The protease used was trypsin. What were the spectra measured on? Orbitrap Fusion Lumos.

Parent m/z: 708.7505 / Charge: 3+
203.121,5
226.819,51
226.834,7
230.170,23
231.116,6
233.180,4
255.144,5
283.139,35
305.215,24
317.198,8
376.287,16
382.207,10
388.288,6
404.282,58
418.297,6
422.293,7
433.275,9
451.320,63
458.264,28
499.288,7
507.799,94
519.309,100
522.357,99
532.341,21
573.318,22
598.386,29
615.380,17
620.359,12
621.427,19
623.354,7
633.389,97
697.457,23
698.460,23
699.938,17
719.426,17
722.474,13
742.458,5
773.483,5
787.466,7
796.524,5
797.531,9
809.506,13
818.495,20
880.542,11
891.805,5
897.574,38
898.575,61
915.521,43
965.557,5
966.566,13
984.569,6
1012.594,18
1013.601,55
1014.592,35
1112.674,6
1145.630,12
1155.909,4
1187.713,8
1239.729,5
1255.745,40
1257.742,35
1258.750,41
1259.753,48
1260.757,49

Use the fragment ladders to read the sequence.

Precursor at m/z 708.7505 and 3+, hence neutral mass 2123.230 Da.

With water plus a proton (19.018) as the starting point, the y ladder from the C-terminus reads:
y1 451.320: +432.302 = K(+304.21)
y2 522.357: +71.037 = A
y3 621.427: +99.070 = V
y4 722.474: +101.047 = T
y5 809.506: +87.032 = S
y6 880.542: +71.036 = A
How far from the last y ion to MH+? 1243.69 = a gap (residues unknown)

The b-ion series, read from the N-terminus, with a start of 1.007 (one proton):
b1 433.275: +432.268 = Q with the terminal +304.21
b2 532.341: +99.066 = V
b3 633.389: +101.048 = T
b5 787.466: +154.077 = a gap that may be G + P (this step gives no order)
b6 915.521: +128.055 = Q
b7 1014.592: +99.071 = V
b8 1145.630: +131.038 = M

Between the cleavages of b 1145.630 and y 880.542, by the precursor mass: 99.07 = V

So far the sequence reads [+304.2071]-QVT{154.077}QVMVASTVAK[+304.2071], with masses in place of the unread parts.

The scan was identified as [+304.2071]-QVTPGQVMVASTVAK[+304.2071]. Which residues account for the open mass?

The gap of 154.077 is PG, calculated 154.074.
Peptide mass: 2123.227 Da (calculated).

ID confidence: 0.99
Annotation: 283.139 = internal-PGQ, 305.215 = whole tag, 382.207 = internal-PGQV, 433.275 = b1, 451.320 = y1, 522.357 = y2, 532.341 = b2, 615.380 = b3-H2O, 621.427 = y3, 633.389 = b3, 722.474 = y4, 787.466 = b5, 809.506 = y5, 880.542 = y6, 915.521 = b6, 1014.592 = b7, 1145.630 = b8